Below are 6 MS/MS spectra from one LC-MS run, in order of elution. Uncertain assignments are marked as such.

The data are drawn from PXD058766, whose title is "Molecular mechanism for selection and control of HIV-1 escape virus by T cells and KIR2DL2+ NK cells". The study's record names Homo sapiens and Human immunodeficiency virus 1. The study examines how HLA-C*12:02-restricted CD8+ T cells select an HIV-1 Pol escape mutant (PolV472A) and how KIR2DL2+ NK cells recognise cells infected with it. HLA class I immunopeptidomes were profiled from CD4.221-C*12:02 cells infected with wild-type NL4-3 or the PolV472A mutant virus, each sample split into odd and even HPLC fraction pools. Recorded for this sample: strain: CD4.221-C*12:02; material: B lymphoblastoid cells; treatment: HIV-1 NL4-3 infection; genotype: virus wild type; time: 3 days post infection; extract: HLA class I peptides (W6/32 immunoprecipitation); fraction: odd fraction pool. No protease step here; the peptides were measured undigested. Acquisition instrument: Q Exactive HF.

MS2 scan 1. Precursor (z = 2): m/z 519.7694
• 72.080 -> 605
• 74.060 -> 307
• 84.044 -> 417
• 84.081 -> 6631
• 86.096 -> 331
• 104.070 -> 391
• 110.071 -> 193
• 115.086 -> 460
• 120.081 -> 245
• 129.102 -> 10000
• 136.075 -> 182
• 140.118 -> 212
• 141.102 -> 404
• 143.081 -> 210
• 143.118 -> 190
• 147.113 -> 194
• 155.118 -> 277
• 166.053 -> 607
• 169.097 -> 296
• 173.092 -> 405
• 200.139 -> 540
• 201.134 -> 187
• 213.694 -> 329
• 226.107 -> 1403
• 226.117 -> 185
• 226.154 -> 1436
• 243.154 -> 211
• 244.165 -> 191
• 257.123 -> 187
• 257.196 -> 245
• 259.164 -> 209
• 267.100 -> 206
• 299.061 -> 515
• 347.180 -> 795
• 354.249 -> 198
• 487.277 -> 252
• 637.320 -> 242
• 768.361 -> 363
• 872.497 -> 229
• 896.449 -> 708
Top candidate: AAKMIKETM(+15.99) - fairly confident
Molecular formula: C43H79N11O14S2 | Explained intensity: 34% | Bond coverage: 5 of 8 | Organism: Homo sapiens
Peak assignments: [(166.053, "y1"), (267.100, "y2"), (637.320, "y5"), (768.361, "y6"), (896.449, "y7"), (143.081, "b2"), (115.086, "a2"), (74.060, "imm. T"), (84.044, "imm. E-H2O"), (84.081, "imm. K-NH3"), (86.096, "imm. L/I")]

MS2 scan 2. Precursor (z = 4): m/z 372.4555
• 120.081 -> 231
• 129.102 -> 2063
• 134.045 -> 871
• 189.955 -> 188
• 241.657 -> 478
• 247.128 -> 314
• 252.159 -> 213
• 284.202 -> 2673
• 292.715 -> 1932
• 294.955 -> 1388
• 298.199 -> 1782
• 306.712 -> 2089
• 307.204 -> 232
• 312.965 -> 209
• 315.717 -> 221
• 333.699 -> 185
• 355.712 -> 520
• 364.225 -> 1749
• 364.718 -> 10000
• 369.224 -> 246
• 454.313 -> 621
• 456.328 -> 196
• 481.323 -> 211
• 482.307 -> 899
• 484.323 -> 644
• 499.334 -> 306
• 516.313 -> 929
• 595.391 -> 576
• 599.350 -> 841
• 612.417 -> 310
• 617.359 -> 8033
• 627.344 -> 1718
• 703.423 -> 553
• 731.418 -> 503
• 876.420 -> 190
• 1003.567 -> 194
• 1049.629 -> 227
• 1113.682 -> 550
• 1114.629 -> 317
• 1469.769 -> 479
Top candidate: KGKLSPHAFKTESG - tentative
Peak assignments: [(876.420, "y8"), (731.418, "b7-NH3"), (120.081, "imm. F")]

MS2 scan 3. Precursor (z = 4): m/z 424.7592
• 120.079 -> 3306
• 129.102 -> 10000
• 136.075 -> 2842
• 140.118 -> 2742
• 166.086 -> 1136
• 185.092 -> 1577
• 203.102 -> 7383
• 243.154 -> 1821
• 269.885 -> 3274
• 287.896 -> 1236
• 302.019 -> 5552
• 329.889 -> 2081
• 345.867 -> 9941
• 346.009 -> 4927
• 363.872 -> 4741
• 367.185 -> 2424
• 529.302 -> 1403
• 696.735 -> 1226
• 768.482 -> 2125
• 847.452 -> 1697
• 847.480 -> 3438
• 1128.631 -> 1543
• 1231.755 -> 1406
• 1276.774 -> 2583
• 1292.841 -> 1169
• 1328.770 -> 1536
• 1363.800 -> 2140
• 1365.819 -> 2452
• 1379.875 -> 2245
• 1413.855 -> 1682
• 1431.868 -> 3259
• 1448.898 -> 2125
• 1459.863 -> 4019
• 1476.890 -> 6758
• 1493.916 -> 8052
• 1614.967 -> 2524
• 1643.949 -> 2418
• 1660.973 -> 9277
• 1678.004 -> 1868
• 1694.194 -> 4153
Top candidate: KKIYKYKKVLSNPS - fairly confident
Molecular formula: C80H134N20O20 | Explained intensity: 37% | Bond coverage: 5 of 13 | Organism: Homo sapiens
Peak assignments: [(203.102, "y2"), (345.867, "y9+++"), (129.102, "b2++"), (1292.841, "b10"), (1379.875, "b11"), (1493.916, "b12"), (185.092, "y2-H2O"), (1476.890, "b12-NH3"), (136.075, "imm. Y")]

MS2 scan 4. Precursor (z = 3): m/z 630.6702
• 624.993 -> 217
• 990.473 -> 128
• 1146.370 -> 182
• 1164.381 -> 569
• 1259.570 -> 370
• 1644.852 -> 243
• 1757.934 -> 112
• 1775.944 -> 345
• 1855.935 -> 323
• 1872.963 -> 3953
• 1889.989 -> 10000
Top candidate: RQREYQEKEIQRLN - tentative
Peak assignments: [(990.473, "b7"), (1644.852, "b12"), (1757.934, "b13"), (624.993, "prec-NH3+++"), (1889.989, "prec")]

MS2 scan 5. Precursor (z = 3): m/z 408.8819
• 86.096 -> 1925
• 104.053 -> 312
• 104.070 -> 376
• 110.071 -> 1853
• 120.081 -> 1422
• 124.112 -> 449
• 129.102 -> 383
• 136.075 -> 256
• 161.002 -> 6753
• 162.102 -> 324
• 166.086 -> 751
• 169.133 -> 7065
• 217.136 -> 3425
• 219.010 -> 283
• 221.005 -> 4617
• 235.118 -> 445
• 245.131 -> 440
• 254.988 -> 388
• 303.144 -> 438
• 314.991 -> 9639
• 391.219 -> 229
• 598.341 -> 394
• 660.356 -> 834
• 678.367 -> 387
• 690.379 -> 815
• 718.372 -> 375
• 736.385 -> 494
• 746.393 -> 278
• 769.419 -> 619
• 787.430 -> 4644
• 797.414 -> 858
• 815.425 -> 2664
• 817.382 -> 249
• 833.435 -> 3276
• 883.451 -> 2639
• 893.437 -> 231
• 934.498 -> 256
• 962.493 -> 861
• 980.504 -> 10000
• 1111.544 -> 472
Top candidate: LMPHRISSHF - confident
Molecular formula: C55H85N17O13S | Explained intensity: 35% | Bond coverage: 6 of 9 | Organism: Homo sapiens
Peak assignments: [(166.086, "y1"), (303.144, "y2"), (746.393, "y6"), (883.451, "y7"), (980.504, "y8"), (1111.544, "y9"), (245.131, "b2"), (962.493, "y8-H2O"), (217.136, "a2"), (391.219, "int PHR"), (678.367, "int PHRISS"), (86.096, "imm. L/I"), (104.053, "imm. M"), (110.071, "imm. H"), (120.081, "imm. F")]

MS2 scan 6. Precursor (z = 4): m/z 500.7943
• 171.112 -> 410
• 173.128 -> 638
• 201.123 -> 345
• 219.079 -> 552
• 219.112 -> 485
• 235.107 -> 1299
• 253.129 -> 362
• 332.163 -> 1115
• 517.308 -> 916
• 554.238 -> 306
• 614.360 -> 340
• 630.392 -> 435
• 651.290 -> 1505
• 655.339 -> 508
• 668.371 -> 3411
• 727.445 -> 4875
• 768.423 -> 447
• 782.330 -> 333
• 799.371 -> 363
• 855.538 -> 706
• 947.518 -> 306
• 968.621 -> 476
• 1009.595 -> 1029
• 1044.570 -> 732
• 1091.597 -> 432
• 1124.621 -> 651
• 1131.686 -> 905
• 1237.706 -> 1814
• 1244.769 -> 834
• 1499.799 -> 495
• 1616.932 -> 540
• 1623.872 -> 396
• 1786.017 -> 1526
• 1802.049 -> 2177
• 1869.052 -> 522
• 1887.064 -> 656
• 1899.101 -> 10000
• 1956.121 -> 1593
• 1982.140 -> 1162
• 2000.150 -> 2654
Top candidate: TPGKKEDLYLKPIQRTI - confident
Molecular formula: C91H154N24O26 | Explained intensity: 54% | Bond coverage: 11 of 16 | Organism: Homo sapiens
Peak assignments: [(517.308, "y4"), (630.392, "y5"), (727.445, "y6"), (855.538, "y7"), (968.621, "y8"), (1131.686, "y9"), (1244.769, "y10"), (1616.932, "y13"), (1802.049, "y15"), (1899.101, "y16"), (1869.052, "b16"), (171.112, "a2"), (2000.150, "prec"), (655.339, "int PGKKED")]